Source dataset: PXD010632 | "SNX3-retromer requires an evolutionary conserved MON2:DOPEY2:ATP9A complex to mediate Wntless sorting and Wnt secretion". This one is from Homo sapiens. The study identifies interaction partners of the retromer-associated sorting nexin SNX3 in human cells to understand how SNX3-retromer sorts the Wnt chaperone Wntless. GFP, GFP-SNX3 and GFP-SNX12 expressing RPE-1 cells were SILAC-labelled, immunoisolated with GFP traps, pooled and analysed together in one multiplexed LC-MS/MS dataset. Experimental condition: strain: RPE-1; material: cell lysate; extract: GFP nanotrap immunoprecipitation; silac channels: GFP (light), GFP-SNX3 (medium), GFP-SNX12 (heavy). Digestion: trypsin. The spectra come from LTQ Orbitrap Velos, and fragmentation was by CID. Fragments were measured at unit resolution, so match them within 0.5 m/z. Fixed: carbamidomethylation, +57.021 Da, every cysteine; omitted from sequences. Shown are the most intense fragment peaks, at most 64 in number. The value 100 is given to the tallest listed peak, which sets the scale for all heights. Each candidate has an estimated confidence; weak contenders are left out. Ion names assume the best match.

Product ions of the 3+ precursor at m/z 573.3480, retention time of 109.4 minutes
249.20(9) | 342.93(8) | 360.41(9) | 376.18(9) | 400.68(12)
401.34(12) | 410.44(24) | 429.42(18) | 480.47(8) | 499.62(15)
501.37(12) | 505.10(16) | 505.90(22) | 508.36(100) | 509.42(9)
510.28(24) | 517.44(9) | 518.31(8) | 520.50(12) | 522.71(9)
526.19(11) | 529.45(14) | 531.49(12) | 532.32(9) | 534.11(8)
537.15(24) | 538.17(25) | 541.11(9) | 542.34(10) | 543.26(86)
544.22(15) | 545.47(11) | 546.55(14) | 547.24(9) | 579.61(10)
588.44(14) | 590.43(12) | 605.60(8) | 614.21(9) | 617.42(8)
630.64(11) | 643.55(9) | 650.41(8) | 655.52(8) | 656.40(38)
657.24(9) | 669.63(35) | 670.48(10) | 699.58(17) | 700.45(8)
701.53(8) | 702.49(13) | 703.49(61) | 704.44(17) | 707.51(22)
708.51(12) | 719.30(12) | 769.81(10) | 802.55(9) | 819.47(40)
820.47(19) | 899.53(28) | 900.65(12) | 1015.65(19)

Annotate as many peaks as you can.
429.42 → y3
543.26 → y4
656.40 → y5
819.47 → y6
410.44 → y6^2
1015.65 → y8
508.36 → y8^2
590.43 → b6
703.49 → b7
899.53 → b9
588.44 → b11^2
719.30 → b13^2
769.81 → b14^2
544.22 → y4+i
657.24 → y5+i
704.44 → b7+i
820.47 → y6+i
900.65 → b9+i

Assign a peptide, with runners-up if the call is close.
K[Label:2H(4)]ASVVTLPVYLNFTR[Label:13C(6)] [99%]

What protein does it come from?
Cytoplasmic dynein 1 heavy chain 1 (DYNC1H1, Q14204), residues 4601 to 4615.

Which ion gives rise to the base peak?
For m/z 508.36, the assignment is y8^2: the last 8 residues (PVYLNFTR), charge 2+.

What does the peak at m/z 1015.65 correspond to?
The peak at m/z 1015.65 is the ion y8, which here means the last 8 residues (PVYLNFTR), charge 1+.